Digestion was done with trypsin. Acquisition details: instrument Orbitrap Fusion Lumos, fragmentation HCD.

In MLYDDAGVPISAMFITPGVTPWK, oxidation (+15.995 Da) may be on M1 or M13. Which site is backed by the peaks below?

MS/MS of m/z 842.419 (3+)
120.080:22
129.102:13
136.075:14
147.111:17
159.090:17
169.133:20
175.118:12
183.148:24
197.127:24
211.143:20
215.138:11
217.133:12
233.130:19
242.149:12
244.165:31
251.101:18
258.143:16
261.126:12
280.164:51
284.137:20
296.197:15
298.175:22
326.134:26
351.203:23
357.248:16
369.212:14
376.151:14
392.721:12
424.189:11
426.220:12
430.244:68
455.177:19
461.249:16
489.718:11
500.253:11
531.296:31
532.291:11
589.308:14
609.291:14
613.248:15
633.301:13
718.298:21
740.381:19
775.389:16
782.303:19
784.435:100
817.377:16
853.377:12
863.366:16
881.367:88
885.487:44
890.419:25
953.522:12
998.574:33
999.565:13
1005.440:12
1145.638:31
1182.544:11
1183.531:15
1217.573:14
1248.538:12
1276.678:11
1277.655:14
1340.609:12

b2+ at 261.126, b7+ at 782.303 and b8+ at 881.367 can be explained by M1 but not by M13. M1 is the site: M[+15.9949]LYDDAGVPISAMFITPGVTPWK.

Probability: 99%
Peaks accounted for: 147.111 y1+ | 430.244 y3+ | 531.296 y4+ | 784.435 y7+ | 392.721 y7++ | 885.487 y8+ | 998.574 y9+ | 1145.638 y10+ | 1276.678 y11+ | 261.126 b2+ | 424.189 b3+ | 782.303 b7+ | 881.367 b8+ | 129.102 y1-H2O+ | 197.127 b2-CH4SO+ | 817.377 b8-CH4SO+ | 863.366 b8-H2O+ | 233.130 a2+ | 853.377 a8+ | 183.148 internal PI-CO | 211.143 internal PI | 215.138 internal IT | 258.143 internal GVT | 280.164 internal PIS-H2O | 284.137 internal PW | 298.175 internal PIS | 369.212 internal PISA | 500.253 internal PISAM | 120.080 imm F | 136.075 imm Y | 159.090 imm W